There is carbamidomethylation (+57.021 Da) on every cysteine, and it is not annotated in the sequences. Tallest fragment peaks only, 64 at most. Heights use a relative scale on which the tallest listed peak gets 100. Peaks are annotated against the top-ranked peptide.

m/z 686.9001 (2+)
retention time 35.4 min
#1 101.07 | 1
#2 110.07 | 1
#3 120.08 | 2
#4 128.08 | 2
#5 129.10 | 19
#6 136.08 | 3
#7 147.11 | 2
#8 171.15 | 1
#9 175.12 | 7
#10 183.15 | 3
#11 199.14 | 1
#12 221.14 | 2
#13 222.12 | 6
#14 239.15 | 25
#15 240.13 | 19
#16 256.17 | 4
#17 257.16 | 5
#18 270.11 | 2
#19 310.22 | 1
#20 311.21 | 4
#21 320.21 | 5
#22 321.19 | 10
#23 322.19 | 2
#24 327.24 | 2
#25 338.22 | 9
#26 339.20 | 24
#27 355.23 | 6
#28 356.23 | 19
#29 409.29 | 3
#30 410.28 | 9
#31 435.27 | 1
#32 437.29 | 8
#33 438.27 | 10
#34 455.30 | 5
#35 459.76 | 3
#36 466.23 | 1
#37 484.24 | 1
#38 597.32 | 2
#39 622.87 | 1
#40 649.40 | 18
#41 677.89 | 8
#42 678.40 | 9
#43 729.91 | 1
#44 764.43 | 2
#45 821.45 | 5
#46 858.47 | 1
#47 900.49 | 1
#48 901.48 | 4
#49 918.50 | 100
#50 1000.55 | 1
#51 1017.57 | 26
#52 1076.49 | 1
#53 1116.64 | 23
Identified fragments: {"175.12": "y1 +R", "322.19": "y2 +F", "435.27": "y3 +L", "649.40": "y5 +TL", "764.43": "y6 +D", "821.45": "y7 +G", "918.50": "y8 +P", "459.76": "y8^2", "1017.57": "y9 +V", "1116.64": "y10 +V", "622.87": "y11^2 +K", "257.16": "b2 +QK", "356.23": "b3 +V", "455.30": "b4 +V", "900.49": "y8-H2O", "901.48": "y8-NH3", "1000.55": "y9-NH3", "239.15": "b2-H2O", "240.13": "b2-NH3", "338.22": "b3-H2O", "339.20": "b3-NH3", "437.29": "b4-H2O", "438.27": "b4-NH3", "101.07": "a1", "677.89": "prec-H2O^2", "171.15": "int(VV-CO)", "199.14": "int(VV)", "270.11": "int(PGD)", "327.24": "int(KVV)", "484.24": "int(PGDTL)", "597.32": "int(PGDTLL)", "120.08": "imm F", "678.40": "prec-H2O^2 M+1"}
Putative peptide: QKVVPGDTLLFR
Confidence: confident, 99%
Formula: C63H105N17O17; Monoisotopic mass: 1371.7874 Da; Error: -1.3 ppm; Order not shown by the fragments: T8-L9

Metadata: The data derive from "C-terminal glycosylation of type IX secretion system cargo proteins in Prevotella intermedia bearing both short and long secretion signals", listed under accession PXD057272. Sample source (organism): Prevotella intermedia ATCC 25611 = DSM 20706. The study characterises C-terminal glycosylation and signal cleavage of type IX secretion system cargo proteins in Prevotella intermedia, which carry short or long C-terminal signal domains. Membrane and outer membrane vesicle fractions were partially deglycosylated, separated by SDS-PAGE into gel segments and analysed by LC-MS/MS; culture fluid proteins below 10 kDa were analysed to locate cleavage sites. Conditions of this sample: strain: ATCC 25611; medium: brain-heart infusion and tryptic soy broth with hemin, vitamin K and cysteine; time: 24 h growth. Proteins were subjected to digestion with trypsin. The mass spectrometer used for acquisition was Orbitrap Fusion Lumos.